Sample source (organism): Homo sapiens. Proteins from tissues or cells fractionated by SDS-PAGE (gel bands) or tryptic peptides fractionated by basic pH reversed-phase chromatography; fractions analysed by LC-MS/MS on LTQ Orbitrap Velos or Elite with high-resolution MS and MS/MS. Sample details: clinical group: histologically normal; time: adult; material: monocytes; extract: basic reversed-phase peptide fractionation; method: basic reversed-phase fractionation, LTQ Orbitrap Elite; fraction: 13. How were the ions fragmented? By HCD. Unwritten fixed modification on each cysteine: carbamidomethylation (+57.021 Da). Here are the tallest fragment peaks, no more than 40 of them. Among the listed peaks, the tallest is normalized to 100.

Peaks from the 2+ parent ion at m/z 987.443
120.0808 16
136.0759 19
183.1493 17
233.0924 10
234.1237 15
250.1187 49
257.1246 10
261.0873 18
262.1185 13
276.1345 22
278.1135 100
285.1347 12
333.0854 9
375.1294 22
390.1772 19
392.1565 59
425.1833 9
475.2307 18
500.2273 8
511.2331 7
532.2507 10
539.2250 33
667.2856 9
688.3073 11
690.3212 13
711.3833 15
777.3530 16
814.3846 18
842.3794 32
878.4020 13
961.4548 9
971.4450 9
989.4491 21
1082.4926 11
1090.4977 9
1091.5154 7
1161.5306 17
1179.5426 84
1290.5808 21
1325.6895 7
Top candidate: NYNFQQPGFTSGTGHFTA
Confidence: 0.99
Mods: none
Molecular formula: C89H120N24O28
Explained intensity: 78%
Source protein: Golgi-associated plant pathogenesis-related protein 1 (GLIPR2, Q9H4G4)
Residues: 89-106
Measured neutral mass: 1972.871 Da
Fragment ions:
imm F	120.08
imm Y	136.08
NF-CO internal	234.12
a2+	250.12
QQ internal	257.12
b2-NH3+	261.09
NF internal	262.12
FQ internal	276.13
b2+	278.11
HF internal	285.13
b3-NH3+	375.13
NFQ internal	390.18
b3+	392.16
YNF internal	425.18
y4+	475.23
a4+	511.23
y5+	532.25
b4+	539.23
b5+	667.29
y7+	690.32
y8+	777.35
y9+	878.40
y11+	1082.49
y12-H2O+	1161.53
y12+	1179.54
y13-NH3+	1290.58